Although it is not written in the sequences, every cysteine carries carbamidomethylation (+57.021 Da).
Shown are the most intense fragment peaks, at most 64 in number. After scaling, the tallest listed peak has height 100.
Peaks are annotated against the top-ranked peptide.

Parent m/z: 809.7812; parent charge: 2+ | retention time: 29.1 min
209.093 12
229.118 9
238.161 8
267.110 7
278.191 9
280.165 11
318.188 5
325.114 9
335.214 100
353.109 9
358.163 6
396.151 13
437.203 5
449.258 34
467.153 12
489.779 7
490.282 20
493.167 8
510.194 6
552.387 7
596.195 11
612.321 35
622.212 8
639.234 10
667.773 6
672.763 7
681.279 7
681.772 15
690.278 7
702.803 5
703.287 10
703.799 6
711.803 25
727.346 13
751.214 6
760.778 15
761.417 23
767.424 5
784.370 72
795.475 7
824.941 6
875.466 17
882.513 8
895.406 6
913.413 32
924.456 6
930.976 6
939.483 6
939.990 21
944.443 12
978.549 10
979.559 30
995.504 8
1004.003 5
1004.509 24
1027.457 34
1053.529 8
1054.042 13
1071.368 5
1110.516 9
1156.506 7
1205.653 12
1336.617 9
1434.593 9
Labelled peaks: y2 = 238.161, y3 = 335.214, y4 = 449.258, y5 = 612.321, y6 = 727.346, y7 = 784.370, y8 = 913.413, y9 = 1027.457, y10 = 1156.506, y3-NH3 = 318.188, y8-H2O = 895.406
Interpretation: AS[+79.9663]GS[+79.9663]ENEGDYNPGR[+6.0201]
Probability correct: 99%
Competing matches: none
Modifications: phosphorylation on S2, phosphorylation on S4 and a heavy SILAC label on R14; Monoisotopic mass: 1617.5441 Da; Precursor error: +2.3 ppm; Matched intensity: 39%; Backbone bonds with an ion: 9 of 13; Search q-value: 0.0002; Residues the ladder does not order: A1-S4, G13-R14

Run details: This sample is of Homo sapiens origin. Recorded for this sample: strain: Jurkat (CD22BBz CAR clone) co-incubated with NALM6; material: cells; time: 15 min co-incubation; extract: phosphopeptides (TiO2 and Fe-NTA enrichment); fraction: high pH fraction 6. Peptides were generated by digestion with trypsin. Instrument: Q Exactive HF-X, HCD.